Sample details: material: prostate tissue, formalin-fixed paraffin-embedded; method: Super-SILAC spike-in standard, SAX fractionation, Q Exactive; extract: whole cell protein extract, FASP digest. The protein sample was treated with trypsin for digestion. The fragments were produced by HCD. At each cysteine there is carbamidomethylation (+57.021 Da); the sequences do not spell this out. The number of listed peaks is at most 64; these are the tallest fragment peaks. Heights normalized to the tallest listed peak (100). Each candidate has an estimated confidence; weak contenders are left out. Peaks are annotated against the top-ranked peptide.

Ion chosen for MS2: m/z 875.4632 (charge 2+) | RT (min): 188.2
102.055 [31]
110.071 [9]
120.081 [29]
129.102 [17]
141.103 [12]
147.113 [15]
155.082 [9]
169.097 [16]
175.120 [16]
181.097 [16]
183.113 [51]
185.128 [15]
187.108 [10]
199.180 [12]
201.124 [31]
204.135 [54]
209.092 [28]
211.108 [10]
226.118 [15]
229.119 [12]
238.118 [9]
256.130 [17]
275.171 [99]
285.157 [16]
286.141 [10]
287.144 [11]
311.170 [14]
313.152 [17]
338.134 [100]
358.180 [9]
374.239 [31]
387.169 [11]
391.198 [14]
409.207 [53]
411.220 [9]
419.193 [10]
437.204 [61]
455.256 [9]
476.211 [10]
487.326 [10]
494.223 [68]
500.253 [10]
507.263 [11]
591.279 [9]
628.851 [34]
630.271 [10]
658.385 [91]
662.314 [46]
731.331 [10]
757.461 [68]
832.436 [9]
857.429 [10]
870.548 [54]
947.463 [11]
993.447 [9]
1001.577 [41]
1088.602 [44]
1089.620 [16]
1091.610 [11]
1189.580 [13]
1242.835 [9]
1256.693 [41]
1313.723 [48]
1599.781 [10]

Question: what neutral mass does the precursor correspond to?
(m/z − 1.00728) × 2 = 1748.912 Da.

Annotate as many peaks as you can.
- 102.055: immonium E
- 129.102: y1-H2O
- 141.103: int PA-CO
- 147.113: y1
- 155.082: int GP
- 169.097: int PA
- 181.097: a2
- 187.108: y2-NH3
- 201.124: int EV-CO
- 204.135: y2
- 209.092: b2
- 211.108: int EV-H2O
- 226.118: int GPA
- 229.119: int EV
- 238.118: int PAS-H2O
- 256.130: int PAS
- 275.171: y3
- 285.157: int GNL
- 286.141: int EVG
- 313.152: int GPAS
- 338.134: b3
- 374.239: y4
- 387.169: int PASM
- 409.207: a4
- 419.193: b4-H2O
- 437.204: b4
- 476.211: b5-H2O
- 487.326: y5
- 494.223: b5
- 500.253: int PASMI
- 591.279: b6
- 628.851: y13^2
- 658.385: y7
- 662.314: b7
- 731.331: b8-H2O
- 757.461: y8
- 870.548: y9
- 1001.577: y10
- 1088.602: y11
- 1256.693: y13
- 1313.723: y14

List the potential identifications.
(-17.03)-QPEVGPASMIVGNLVAGK
Est. probability: 0.99
Could also be: none close

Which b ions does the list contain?
b2, b3, b4, b5, b6 and b7.

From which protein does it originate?
Disco-interacting protein 2 homolog A (DIP2A, Q14689), residues 945 to 962.